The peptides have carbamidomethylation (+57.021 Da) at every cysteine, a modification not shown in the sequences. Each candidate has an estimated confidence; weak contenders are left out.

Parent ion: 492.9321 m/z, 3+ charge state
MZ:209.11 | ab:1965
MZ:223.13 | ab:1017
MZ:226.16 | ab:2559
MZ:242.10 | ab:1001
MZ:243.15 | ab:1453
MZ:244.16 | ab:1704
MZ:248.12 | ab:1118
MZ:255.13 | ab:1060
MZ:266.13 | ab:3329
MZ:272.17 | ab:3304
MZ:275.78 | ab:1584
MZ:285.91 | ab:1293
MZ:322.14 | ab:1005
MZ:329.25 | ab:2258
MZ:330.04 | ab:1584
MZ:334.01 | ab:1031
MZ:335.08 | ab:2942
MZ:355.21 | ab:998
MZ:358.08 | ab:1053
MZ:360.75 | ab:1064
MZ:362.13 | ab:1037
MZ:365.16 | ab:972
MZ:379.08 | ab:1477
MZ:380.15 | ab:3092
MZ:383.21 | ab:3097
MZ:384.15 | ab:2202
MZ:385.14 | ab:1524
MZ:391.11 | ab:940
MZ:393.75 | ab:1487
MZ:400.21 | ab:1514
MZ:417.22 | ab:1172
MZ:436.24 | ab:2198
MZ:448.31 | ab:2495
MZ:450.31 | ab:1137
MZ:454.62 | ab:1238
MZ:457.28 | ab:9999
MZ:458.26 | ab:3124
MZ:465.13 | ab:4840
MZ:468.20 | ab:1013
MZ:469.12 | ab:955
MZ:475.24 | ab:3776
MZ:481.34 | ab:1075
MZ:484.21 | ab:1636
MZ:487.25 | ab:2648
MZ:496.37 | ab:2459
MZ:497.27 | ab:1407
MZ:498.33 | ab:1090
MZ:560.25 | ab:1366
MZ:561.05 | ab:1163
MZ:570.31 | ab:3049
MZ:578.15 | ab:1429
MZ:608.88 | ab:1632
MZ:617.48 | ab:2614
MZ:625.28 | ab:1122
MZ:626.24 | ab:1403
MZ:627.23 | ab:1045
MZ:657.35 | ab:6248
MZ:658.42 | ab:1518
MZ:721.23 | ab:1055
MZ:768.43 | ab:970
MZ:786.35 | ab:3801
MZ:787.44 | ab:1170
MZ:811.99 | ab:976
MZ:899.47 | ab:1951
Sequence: DKNGYLESLGKPR
Assignment confidence: 0.99
Mass error: +0.8 ppm
Intensity explained: 43%
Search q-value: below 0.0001
Organism: Bacillus subtilis
Measured neutral mass: 1475.774 Da
Order not fixed by the main ion series: D1-K2, G4-Y5, P12-R13
What each peak is: 272.17 y2 | 400.21 y3 | 457.28 y4 | 570.31 y5 | 657.35 y6 | 329.25 y6²⁺ | 786.35 y7 | 393.75 y7²⁺ | 899.47 y8 | 450.31 y8²⁺ | 617.48 y11²⁺ | 244.16 b2 | 358.08 b3 | 578.15 b5 | 255.13 y2-NH3 | 383.21 y3-NH3 | 454.62 b8²⁺ or y12³⁺ | 560.25 y10²⁺ or b5-H2O | 458.26 y4 isotope | 658.42 y6 isotope | 787.44 y7 isotope

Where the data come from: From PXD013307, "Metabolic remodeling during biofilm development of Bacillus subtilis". In terms of species, the sample is from Bacillus subtilis subsp. subtilis NCIB 3610 = ATCC 6051 = DSM 10. Sample details: strain: NCIB 3610; material: pellicle biofilm cells; time: 28 h. The peptides result from digestion with trypsin. Fragmentation type: HCD. Fragment m/z values are accurate only to about 0.5.